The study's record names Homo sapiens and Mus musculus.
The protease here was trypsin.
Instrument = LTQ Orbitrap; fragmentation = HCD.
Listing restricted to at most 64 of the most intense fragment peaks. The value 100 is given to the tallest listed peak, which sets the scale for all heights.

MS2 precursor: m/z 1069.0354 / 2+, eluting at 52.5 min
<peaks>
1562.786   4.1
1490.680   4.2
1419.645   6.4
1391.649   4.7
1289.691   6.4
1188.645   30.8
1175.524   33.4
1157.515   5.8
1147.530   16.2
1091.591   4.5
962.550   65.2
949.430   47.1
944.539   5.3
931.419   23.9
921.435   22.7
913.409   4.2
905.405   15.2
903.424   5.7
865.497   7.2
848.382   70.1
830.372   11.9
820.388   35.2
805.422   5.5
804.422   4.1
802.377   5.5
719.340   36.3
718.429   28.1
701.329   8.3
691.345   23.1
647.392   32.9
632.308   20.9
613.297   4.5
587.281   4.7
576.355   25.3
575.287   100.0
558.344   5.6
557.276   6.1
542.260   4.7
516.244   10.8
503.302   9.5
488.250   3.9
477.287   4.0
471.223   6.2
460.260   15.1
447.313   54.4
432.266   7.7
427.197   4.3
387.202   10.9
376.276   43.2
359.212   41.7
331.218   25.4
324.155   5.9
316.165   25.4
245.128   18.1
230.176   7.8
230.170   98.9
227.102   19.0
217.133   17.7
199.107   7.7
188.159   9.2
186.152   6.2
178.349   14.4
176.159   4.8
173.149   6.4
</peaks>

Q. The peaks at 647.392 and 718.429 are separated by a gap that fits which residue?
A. Subtraction gives 71.037, which matches the residue mass of alanine (A) (71.037).

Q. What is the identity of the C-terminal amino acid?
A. That is lysine (K).

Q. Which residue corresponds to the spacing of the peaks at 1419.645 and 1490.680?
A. The spacing comes out at 71.035. That corresponds to alanine (A), residue mass 71.037.

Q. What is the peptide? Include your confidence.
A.
1. [TMT6plex]-ETDGSETPEPFAAEAK[TMT6plex] (prob. 0.99)

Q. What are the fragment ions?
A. y1 +K[TMT6plex] (376.276), y2 +A (447.313), y3 +E (576.355), y4 +A (647.392), y5 +A (718.429), y6 +F (865.497), y7 +P (962.550), y8 +E (1091.591), y9 +P (1188.645), y10 +T (1289.691), y13 +GSE (1562.786), b1 +[TMT6plex]-E (359.212), b2 +T (460.260), b3 +D (575.287), b4 +G (632.308), b5 +S (719.340), b6 +E (848.382), b7 +T (949.430), b9 +PE (1175.524), b11 +PF (1419.645), b12 +A (1490.680), y3-H2O (558.344), y7-H2O (944.539), b3-H2O (557.276), b5-H2O (701.329), b6-H2O (830.372), b7-H2O (931.419), b9-H2O (1157.515), a1 (331.218), a2 (432.266), a5 (691.345), a6 (820.388), a7 (921.435), a9 (1147.530), a11 (1391.649), internal TP (199.107), internal PF-CO (217.133), internal PE (227.102), internal PF (245.128), internal PFA (316.165), internal PEP (324.155), internal PFAA (387.202), internal PEPF (471.223), internal PFAAE (516.244), internal PEPFA (542.260), internal PFAAEA (587.281), internal PEPFAA (613.297), intact tag (230.170)